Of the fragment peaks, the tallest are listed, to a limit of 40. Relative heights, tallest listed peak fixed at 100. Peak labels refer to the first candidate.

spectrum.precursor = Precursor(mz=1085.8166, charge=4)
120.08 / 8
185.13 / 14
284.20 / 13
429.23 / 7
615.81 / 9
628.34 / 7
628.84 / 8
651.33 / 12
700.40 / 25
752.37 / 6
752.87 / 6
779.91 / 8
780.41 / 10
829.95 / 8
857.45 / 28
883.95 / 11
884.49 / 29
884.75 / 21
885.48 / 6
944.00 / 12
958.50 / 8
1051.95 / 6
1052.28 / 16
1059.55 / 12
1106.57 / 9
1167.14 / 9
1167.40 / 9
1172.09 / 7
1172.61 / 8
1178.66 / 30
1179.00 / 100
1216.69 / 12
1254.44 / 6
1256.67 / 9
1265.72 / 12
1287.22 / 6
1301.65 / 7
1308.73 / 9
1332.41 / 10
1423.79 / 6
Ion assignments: y_8 857.45 | y_8++ 429.23 | y_9 958.50 | y_10 1059.55 | y_12++ 628.34 | y_17++ 883.95 | b_13++ 779.91 | y_12++ isotope 628.84 | b_13++ isotope 780.41
Possible peptides: {"VLVTYPTREEELQVLDLMASSAKPPETSPVTTPEQVAASR": "60%"}

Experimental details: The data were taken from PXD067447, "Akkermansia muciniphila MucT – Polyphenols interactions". The material is from Akkermansia muciniphila ATCC BAA-835. Sample conditions: strain: MucT (ATCC BAA-835); material: cells; medium: basal medium; treatment: vehicle control; time: 21 h. The protease here was trypsin. Spectra from Orbitrap Exploris 480, fragmentation method HCD.